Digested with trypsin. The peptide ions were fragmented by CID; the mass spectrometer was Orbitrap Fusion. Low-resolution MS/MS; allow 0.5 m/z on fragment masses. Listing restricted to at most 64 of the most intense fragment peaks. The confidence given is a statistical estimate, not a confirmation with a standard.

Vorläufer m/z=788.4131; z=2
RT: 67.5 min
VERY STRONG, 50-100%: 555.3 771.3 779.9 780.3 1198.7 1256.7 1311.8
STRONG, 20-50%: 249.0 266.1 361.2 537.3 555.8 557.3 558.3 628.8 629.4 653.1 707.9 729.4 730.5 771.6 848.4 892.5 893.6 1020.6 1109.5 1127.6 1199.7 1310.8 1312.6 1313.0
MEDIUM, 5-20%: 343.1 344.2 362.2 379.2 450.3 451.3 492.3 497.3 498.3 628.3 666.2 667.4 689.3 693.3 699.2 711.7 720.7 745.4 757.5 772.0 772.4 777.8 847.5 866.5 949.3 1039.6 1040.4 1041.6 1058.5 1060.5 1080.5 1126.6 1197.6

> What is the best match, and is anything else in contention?
HQIASFYTAPTAIR - 99%

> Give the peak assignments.
y5 = 557.3 | y6 +A = 628.3 | y7 +T = 729.4 | y8 +Y = 892.5 | y9 +F = 1039.6 | y10 +S = 1126.6 | y11 +A = 1197.6 | y12 +I = 1310.8 | b2 +HQ = 266.1 | b3 +I = 379.2 | b4 +A = 450.3 | b5 +S = 537.3 | b7 +FY = 847.5 | y10-NH3 = 1109.5 | b2-NH3 = 249.0 | b3-H2O = 361.2 | b6-H2O = 666.2 | b6-NH3 = 667.4 | p-H2O²⁺ = 779.9 | p-NH3²⁺ = 780.3